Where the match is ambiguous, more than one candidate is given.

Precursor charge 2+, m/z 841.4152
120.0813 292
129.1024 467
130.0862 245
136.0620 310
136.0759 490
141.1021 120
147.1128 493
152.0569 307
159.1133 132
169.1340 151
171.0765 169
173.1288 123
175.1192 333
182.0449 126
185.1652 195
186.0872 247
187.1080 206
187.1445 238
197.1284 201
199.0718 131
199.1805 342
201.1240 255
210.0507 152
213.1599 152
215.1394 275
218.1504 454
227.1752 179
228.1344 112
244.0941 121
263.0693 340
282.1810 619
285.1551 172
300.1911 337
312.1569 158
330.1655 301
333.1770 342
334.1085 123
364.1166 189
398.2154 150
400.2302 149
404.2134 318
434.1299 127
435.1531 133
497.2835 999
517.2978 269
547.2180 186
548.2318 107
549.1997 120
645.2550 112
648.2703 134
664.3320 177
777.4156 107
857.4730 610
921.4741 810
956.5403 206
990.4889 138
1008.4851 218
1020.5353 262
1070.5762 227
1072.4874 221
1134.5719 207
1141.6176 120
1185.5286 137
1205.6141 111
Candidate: ITDM[+15.9949]ANVGSLM[+15.9949]IADAK [99%]
Elemental formula: C69H120N18O26S2; Monoisotopic mass: 1680.8063 Da; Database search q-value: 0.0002; Order not fixed by the main ion series: I1-T2, G8-S9
Peak labels:
y1-H2O	129.1024
y1-NH3	130.0862
y1	147.1128
a2	187.1445
b2-H2O	197.1284
y2-NH3	201.1240
b2	215.1394
y2	218.1504
int ANV	285.1551
b3-H2O	312.1569
b3	330.1655
y3	333.1770
int DM[+15.9949]A	334.1085
int TDM[+15.9949]	364.1166
y4	404.2134
int TDM[+15.9949]A	435.1531
y5	517.2978
b5	548.2318
b6-NH3	645.2550
y6	664.3320
y7	777.4156
y9-CH4SO	857.4730
y9	921.4741
y10-CH4SO	956.5403
y10	1020.5353
y11-CH4SO	1070.5762
y11	1134.5719
y12-CH4SO	1141.6176
y12	1205.6141

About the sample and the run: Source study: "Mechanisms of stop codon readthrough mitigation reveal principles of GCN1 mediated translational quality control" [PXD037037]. The study covers Caenorhabditis elegans and Homo sapiens. Digestion was done with trypsin. Which instrument and fragmentation? Q Exactive HF and HCD.